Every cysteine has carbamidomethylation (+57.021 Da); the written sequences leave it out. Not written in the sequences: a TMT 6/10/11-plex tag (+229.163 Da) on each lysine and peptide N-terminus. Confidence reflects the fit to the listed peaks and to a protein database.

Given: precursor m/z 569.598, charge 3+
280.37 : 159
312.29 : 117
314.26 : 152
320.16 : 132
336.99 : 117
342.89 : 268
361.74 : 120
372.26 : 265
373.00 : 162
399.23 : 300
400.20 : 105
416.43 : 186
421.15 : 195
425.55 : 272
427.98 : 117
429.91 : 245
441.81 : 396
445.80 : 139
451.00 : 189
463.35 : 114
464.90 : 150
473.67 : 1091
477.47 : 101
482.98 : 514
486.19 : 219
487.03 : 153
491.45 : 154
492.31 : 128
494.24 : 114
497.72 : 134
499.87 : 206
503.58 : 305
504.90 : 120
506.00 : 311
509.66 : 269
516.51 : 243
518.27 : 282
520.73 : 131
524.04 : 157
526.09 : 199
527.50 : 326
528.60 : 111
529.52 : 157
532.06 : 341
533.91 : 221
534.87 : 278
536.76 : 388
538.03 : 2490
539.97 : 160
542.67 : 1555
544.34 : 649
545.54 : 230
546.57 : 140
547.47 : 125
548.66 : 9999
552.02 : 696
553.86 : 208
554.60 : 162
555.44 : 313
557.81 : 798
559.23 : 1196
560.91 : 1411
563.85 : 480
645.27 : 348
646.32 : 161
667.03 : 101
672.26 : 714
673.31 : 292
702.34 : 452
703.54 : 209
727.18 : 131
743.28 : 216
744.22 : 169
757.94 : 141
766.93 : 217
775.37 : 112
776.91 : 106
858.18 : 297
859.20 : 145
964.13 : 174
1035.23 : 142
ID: N(+0.98)GAATGM(+15.99)DAICSHR (0.95)
Molecular formula: C64[13C]4H112N21[15N]O25S2; Theoretical neutral mass: 1705.7715 Da; Share of listed intensity explained: 19%; Cleavages seen: 8 of 13; Precursor neutral mass: 1705.772 Da; Stretches of unproven order: N1-A4, M7-D8, S12-H13
Peaks accounted for: y6^2 = 372.26, y3 = 399.23, y3 iso1 = 400.20, b8-H2O^2 = 473.67, b9^2 = 518.27, b4 = 544.34, b4 iso1 = 545.54, y4 = 559.23, b5 = 645.27, b5 iso1 = 646.32, y5 = 672.26, y5 iso1 = 673.31, b6 = 702.34, b6 iso1 = 703.54, y6 = 743.28, b13^2 = 766.93

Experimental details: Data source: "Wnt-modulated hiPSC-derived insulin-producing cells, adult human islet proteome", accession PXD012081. Derived from Homo sapiens. Conditions of this sample: run type: fraction series; material: hiPSC-derived pancreatic endocrine cells and adult pancreatic islets (mixed in TMT pool); extract: basic pH reversed-phase peptide fraction. Digestion: trypsin. Fragmentation by CID; spectra measured on Orbitrap Fusion. Low-resolution MS/MS; allow 0.5 m/z on fragment masses.